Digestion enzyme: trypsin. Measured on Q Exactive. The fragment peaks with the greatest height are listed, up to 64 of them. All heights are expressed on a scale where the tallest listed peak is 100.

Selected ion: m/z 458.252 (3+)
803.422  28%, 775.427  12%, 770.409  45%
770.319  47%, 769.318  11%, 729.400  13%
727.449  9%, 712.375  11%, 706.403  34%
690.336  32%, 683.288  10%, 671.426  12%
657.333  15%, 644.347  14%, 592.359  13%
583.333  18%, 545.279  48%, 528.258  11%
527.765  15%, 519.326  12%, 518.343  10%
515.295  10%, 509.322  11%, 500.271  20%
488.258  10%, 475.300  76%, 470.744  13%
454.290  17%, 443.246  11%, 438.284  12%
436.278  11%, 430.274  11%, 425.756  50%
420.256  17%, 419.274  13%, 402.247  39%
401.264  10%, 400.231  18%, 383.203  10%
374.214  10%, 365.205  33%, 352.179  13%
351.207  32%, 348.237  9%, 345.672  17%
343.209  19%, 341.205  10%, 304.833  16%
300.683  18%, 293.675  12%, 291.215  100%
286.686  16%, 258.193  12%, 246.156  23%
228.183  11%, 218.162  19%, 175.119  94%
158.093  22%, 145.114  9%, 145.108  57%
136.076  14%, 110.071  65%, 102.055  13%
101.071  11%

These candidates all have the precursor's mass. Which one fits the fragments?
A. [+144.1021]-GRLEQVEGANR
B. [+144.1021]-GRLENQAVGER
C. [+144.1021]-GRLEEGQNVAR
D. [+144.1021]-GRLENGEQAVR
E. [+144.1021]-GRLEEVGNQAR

Which one? E, [+144.1021]-GRLEEVGNQAR.

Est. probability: 99%
Marked peaks:
ion	m/z
immonium Q	101.07
immonium E	102.06
intact tag	145.11
y1-NH3+	158.09
y1+	175.12
y2+	246.16
b4++	300.68
b2-NH3+	341.21
b5++	365.21
y3+	374.21
b7++	443.25
b3-NH3+	454.29
y4+	488.26
b8++	500.27
y5-NH3+	528.26
y5+	545.28
b4-NH3+	583.33
y6+	644.35
b5-NH3+	712.38
b5+	729.40